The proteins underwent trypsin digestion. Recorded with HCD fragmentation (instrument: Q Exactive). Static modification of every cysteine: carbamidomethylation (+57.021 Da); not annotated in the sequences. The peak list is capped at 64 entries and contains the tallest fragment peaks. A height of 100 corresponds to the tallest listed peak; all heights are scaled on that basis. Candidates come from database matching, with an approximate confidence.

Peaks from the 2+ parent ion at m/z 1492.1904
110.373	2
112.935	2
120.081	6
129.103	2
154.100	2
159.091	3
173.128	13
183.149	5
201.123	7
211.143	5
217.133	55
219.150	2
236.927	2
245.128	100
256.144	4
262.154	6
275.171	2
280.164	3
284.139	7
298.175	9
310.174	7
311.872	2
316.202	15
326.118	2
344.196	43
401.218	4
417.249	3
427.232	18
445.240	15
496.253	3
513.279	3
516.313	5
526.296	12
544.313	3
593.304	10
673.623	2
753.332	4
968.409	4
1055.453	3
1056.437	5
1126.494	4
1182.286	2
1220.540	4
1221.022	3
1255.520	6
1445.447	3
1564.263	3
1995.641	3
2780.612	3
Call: TVPFVPISGWNGDNMIEASTNCPWYK, good
Calculated mass: 2982.3681 Da
Precursor error: -0.6 ppm
Matched intensity: 43%
Bonds covered: 12 of 25
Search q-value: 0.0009
Observed mass: 2982.366 Da
Residues the ladder does not order: T1-V2, P6-I16, T20-N21, Y25-K26
Annotated peaks: immonium F 120.081; y1-H2O 129.103; immonium W 159.091; a2 173.128; b2 201.123; b3-H2O 280.164; b3 298.175; y2 310.174; internal VPF 344.196; a4 417.249; b4-H2O 427.232; b4 445.240; y3 496.253; a5 516.313; b5-H2O 526.296; b5 544.313; y4 593.304; y5 753.332; y7 968.409; y8 1055.453; y9 1126.494; y21++ 1220.540; y10 1255.520